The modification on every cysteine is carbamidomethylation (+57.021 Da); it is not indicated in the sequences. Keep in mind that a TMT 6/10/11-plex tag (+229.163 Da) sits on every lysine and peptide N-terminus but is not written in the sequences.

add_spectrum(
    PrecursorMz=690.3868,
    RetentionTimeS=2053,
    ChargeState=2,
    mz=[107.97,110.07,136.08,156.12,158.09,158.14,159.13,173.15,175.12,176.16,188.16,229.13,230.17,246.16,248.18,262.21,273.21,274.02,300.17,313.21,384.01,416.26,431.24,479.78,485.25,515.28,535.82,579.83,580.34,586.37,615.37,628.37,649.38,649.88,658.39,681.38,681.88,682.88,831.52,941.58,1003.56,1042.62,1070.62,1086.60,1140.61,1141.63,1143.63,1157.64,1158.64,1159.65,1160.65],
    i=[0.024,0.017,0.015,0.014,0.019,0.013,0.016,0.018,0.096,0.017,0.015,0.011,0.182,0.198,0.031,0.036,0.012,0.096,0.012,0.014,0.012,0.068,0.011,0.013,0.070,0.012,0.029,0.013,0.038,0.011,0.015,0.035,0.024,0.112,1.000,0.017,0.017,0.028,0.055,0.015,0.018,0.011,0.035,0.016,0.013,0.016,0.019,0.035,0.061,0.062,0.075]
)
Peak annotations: 175.12 [y1+ +R]; 246.16 [y2+ +A]; 831.52 [y5+ +KVE]; 416.26 [y5++]; 1003.56 [y7+ +GD]; 158.09 [y1-NH3+]; 229.13 [y2-NH3+]; 485.25 [b3-CH4SO+]; 941.58 [b5-CH4SO+]; 1070.62 [b6-CH4SO+]; 658.39 [precursor-CH4SO++]; 681.38 [precursor-H2O++]; 681.88 [precursor-NH3++]; 230.17 [intact tag]
Sequence: M(+15.99)GDKVEAR - 0.99
Modifications: oxidation on M1 | Molecular formula: C52[13C]8H104N14[15N]2O18S | Theoretical neutral mass: 1378.7644 Da | Mass error: -3.9 ppm | Matched intensity: 64% | Bonds covered: 4 of 7 | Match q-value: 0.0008 | Precursor neutral mass: 1378.759 Da | Order not fixed by the main ion series: G2-D3, K4-E6

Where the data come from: Sample organism: Mus musculus. Experimental condition: material: CD4+ T cell blasts; extract: streptavidin affinity purification; mixed: p110δ-AviTag vs control pull-down, unstimulated vs TCR-stimulated. Proteins were digested with trypsin. Data were collected with HCD fragmentation on Q Exactive Plus.